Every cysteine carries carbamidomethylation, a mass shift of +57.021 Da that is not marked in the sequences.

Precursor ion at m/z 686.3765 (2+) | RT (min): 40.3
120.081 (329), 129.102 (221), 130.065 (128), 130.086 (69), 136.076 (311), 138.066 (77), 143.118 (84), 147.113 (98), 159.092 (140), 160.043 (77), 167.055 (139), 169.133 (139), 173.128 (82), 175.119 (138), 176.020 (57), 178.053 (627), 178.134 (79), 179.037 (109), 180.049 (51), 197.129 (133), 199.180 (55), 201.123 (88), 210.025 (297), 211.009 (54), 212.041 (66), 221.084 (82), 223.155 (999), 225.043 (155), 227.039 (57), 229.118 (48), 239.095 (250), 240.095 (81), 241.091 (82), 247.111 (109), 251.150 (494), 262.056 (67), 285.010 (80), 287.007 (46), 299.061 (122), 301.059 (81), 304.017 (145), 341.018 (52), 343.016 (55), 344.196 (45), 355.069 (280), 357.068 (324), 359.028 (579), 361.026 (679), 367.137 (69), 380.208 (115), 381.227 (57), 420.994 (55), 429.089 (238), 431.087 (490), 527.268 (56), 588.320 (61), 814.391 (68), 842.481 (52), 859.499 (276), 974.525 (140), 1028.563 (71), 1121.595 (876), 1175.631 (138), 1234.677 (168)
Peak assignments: y1 175.119 | y8 859.499 | y9 974.525 | y10 1121.595 | y11 1234.677 | b2 251.150 | b3-H2O 380.208 | a2 223.155 | immonium F 120.081
Match: HIFDGNSLLLSR - good
Mods: none; Calculated mass: 1370.7306 Da; Precursor mass error: +5.7 ppm; Bonds covered: 5 of 11; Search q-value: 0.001; Protein match: Piwi-like protein 3 (PIWIL3, Q7Z3Z3); Protein's organism: Homo sapiens; Measured neutral mass: 1370.738 Da; Stretches of unproven order: G5-S11

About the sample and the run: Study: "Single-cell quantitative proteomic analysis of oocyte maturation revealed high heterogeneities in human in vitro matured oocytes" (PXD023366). Species: Homo sapiens. Protease for the digest: trypsin. Precursors were fragmented using HCD; instrument: Q Exactive HF.